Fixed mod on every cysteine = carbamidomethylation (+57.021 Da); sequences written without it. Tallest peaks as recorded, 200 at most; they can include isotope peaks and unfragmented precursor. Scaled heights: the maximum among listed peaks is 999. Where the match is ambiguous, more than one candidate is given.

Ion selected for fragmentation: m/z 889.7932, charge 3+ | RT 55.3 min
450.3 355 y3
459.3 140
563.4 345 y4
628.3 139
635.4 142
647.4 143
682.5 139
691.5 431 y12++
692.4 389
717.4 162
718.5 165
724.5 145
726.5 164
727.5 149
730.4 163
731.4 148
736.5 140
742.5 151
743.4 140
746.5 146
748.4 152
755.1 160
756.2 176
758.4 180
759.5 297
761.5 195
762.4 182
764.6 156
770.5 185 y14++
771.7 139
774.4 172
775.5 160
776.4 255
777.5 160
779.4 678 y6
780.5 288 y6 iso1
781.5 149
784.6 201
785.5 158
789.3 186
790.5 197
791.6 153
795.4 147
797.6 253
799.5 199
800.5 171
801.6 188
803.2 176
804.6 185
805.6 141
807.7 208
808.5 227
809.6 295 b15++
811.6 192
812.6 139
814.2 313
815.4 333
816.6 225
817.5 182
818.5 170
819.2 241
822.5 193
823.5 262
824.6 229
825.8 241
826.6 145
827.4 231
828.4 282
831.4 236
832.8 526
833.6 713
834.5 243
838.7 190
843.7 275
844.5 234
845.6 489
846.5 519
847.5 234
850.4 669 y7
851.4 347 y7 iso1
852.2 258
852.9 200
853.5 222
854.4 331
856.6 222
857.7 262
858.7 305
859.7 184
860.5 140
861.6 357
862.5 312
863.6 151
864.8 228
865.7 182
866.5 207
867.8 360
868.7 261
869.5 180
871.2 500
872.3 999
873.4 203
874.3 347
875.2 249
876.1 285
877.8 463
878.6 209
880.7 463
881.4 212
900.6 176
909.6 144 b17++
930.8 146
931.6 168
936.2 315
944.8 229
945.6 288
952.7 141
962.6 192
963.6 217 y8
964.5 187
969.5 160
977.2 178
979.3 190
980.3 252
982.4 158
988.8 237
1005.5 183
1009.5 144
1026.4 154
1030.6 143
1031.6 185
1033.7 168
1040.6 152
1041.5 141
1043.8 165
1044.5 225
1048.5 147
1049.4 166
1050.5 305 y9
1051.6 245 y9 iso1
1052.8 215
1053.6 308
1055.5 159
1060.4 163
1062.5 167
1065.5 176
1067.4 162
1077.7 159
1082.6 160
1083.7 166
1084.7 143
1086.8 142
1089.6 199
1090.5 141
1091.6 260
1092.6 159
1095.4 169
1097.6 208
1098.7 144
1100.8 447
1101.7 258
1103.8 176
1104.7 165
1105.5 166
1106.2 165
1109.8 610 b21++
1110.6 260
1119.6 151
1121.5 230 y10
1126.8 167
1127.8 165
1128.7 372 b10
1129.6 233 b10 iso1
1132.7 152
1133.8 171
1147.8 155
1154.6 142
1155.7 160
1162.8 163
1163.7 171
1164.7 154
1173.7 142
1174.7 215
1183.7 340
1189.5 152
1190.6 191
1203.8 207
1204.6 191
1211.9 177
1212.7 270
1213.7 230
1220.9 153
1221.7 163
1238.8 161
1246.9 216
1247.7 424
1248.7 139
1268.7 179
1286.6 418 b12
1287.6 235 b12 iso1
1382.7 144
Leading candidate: LALSYLCHAVSAPYASLASELFQR
Certainty: 0.90
Formula: C121H187N31O35S
Monoisotopic mass: 2666.3527 Da
Matched intensity: 15%
Cleavages seen: 9 of 23
Order taken from the database: L1-V10, S11-A12, P13-Y14, S19-E20, F22-R24

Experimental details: The sample: run type: standard; material: synthetic tryptic peptide pool. Instrument: Orbitrap Fusion ETD; fragmentation: CID. Fragment masses are of low resolution, good to about 0.5 m/z. The peptides are synthetic standards.